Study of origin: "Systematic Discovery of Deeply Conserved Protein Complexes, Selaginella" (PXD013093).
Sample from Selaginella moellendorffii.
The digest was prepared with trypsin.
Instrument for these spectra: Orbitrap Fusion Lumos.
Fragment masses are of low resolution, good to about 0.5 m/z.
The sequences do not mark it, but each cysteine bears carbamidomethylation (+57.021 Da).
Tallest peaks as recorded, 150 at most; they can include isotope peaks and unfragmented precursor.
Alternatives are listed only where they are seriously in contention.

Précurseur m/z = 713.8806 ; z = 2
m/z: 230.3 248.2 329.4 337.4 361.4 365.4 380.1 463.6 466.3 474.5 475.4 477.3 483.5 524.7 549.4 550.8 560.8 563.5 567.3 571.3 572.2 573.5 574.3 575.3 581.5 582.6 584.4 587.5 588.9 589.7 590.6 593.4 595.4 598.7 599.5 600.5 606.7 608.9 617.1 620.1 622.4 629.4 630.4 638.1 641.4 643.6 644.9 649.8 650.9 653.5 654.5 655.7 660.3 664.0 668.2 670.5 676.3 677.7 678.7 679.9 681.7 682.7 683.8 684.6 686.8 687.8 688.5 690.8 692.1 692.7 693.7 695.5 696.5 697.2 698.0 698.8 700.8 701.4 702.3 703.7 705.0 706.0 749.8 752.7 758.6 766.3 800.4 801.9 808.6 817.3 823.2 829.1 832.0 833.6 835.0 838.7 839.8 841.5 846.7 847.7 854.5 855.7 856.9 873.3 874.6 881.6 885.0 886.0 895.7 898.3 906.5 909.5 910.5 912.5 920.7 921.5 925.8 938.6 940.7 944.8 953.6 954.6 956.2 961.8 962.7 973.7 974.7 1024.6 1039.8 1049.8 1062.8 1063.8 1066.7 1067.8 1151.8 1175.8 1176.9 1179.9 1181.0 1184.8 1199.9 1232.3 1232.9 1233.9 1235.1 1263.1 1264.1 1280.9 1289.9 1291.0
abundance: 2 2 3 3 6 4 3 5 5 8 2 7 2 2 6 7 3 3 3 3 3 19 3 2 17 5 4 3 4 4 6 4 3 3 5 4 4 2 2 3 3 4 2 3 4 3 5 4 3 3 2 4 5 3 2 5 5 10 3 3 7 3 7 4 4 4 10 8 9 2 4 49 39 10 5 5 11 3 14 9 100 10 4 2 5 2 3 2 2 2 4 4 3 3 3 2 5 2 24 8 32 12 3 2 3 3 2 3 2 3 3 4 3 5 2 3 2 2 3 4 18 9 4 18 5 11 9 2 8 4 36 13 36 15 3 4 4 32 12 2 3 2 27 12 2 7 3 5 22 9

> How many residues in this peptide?
The peptide is 14 residues long.

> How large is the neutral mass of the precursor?
Neutral mass = 2 × (m/z − 1.00728) = 1425.747 Da.

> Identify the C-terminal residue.
The residue is lysine (K).

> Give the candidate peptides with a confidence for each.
{"HGGLTDGTDVLITK": "99%"}

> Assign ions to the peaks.
a4 (337.4) | y3 (361.4) | b4 (365.4) | b5 (466.3) | y4 (474.5) | y4 isotope (475.4) | b6-H2O (563.5) | y5 (573.5) | y5 isotope (574.3) | b6 (581.5) | b6 isotope (582.6) | y6 (688.5) | precursor-H2O++ (705.0) | y8 (846.7) | y8 isotope (847.7) | b9 (854.5) | b9 isotope (855.7) | b10 (953.6) | b10 isotope (954.6) | y9 (961.8) | y9 isotope (962.7) | y10 (1062.8) | y10 isotope (1063.8) | b11 (1066.7) | b11 isotope (1067.8) | y11 (1175.8) | y11 isotope (1176.9) | b12 (1179.9) | b12 isotope (1181.0) | y12 (1232.9) | y12 isotope (1233.9) | b13 (1280.9) | y13 (1289.9) | y13 isotope (1291.0)